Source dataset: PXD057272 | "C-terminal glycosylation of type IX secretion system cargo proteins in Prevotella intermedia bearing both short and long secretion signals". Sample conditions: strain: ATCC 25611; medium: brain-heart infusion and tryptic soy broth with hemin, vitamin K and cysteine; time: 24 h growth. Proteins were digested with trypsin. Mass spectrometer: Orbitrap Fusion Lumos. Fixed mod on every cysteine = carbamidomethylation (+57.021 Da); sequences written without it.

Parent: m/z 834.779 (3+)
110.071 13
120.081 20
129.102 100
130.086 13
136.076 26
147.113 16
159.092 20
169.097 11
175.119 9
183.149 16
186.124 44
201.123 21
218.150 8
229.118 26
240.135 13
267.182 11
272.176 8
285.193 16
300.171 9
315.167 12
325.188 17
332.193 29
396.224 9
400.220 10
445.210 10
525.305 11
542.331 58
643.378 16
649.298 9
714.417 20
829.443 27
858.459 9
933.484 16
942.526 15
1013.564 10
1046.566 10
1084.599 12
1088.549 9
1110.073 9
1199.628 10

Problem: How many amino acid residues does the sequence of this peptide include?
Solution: Residue count: 23.

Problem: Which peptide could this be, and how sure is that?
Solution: {"GKVDFSLWIEKDAALDATPINAK": "99%"}

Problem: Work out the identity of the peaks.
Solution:
- 120.08: immonium F
- 129.10: y1-H2O
- 130.09: y1-NH3
- 147.11: y1
- 159.09: immonium W
- 169.10: b2-NH3
- 186.12: b2
- 201.12: y2-NH3
- 218.15: y2
- 229.12: int LD
- 267.18: b3-H2O
- 272.18: int LW-CO
- 285.19: b3
- 300.17: int LW
- 315.17: y3-NH3
- 325.19: int PIN
- 332.19: y3
- 396.22: int PINA
- 400.22: b4
- 525.31: y5-NH3
- 542.33: y5
- 643.38: y6
- 714.42: y7
- 829.44: y8
- 933.48: b8
- 942.53: y9
- 1013.56: y10
- 1046.57: b9
- 1084.60: y11
- 1199.63: y12